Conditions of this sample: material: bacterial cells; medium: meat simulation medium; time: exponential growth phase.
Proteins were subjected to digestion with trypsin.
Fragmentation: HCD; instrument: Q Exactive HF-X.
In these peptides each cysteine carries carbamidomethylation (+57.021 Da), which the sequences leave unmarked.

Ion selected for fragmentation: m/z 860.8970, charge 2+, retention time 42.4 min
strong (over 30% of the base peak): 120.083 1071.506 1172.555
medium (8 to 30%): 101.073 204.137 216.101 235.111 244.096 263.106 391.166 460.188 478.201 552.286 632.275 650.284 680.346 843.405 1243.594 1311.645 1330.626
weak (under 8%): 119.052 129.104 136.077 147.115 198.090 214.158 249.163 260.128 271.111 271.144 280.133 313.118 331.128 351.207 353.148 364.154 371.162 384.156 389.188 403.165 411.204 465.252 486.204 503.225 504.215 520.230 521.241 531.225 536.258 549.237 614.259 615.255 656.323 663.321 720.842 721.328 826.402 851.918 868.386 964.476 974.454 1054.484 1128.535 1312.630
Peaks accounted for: 147.12 [y1 +K], 204.14 [y2 +G], 351.21 [y3 +F], 465.25 [y4 +N], 552.29 [y5 +S], 680.35 [y6 +Q], 843.41 [y7 +Y], 974.45 [y8 +M], 1071.51 [y9 +P], 536.26 [y9^2+], 1172.56 [y10 +T], 1243.59 [y11 +A], 1330.63 [y12 +S], 263.11 [b2 +FD], 391.17 [b3 +Q], 478.20 [b4 +S], 549.24 [b5 +A], 650.28 [b6 +T], 129.10 [y1-H2O], 663.32 [y6-NH3], 1054.48 [y9-NH3], 720.84 [y13-H2O^2+], 721.33 [y13-NH3^2+], 460.19 [b4-H2O], 531.23 [b5-H2O], 632.28 [b6-H2O], 235.11 [a2], 521.24 [a5], 198.09 [QS-H2O internal], 216.10 [QS internal], 244.10 [DQ internal], 260.13 [SAT internal], 313.12 [DQS-H2O internal], 331.13 [DQS internal], 520.23 [PMYQ internal], 101.07 [imm Q], 120.08 [imm F], 136.08 [imm Y]
Likeliest peptide: FDQSATPMYQSNFGK
How sure: 0.99
Mods: none
Chemical formula: C76H109N19O25S
Calculated mass: 1719.7563 Da
Bond coverage: 13 of 14
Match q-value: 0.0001
Protein: Ribonuclease J (rnj, A0AAW9K6W0)
Protein's organism: Carnobacterium maltaromaticum
Measured neutral mass: 1719.779 Da
Order not fixed by the main ion series: F1-D2